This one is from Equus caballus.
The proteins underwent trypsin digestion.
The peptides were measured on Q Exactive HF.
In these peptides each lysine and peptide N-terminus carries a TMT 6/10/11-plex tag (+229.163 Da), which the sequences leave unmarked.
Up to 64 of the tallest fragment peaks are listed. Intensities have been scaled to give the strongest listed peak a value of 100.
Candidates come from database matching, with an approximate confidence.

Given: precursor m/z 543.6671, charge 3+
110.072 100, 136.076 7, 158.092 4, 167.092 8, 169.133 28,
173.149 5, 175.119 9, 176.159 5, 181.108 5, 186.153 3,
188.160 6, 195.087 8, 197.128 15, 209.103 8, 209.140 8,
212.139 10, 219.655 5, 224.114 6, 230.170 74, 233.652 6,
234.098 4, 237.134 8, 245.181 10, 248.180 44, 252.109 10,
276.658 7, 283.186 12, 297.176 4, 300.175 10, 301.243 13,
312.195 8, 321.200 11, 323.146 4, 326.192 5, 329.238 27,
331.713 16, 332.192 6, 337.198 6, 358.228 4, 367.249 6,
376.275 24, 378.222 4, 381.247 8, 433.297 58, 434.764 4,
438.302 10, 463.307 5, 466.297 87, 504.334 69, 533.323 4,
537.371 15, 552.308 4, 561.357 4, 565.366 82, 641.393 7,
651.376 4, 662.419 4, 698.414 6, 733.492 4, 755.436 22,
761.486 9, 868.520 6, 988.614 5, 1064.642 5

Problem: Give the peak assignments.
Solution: 110.072 immonium H | 167.092 internal GH-CO | 169.133 internal VP-CO | 181.108 internal HA-CO | 195.087 internal GH | 197.128 internal VP | 209.103 internal HA | 209.140 internal HV-CO | 230.170 tag ion | 233.652 b2^2 | 237.134 internal HV | 252.109 internal GGH | 283.186 b3^2 | 301.243 a1 | 321.200 y4^2 | 323.146 internal GGHA | 329.238 b1 | 331.713 b4^2 | 376.275 y1 | 378.222 y6^2 | 381.247 b5^2 | 433.297 y2 | 434.764 y7^2 | 438.302 a2 | 466.297 b2 | 504.334 y3 | 537.371 a3 | 565.366 b3 | 641.393 y4 | 662.419 b4 | 698.414 y5 | 733.492 a5 | 755.436 y6 | 761.486 b5 | 868.520 y7 | 988.614 b8 | 1064.642 y9

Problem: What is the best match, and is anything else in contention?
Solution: VHVPVIGGHAGK, probability 99%

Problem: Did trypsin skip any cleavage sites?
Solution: No missed cleavages.

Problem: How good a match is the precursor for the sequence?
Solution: The m/z should be 543.6715 in theory, so the error is -8.2 ppm.

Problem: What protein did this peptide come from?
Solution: Malate dehydrogenase (MDH2, F6TYW4), residues 192 to 203.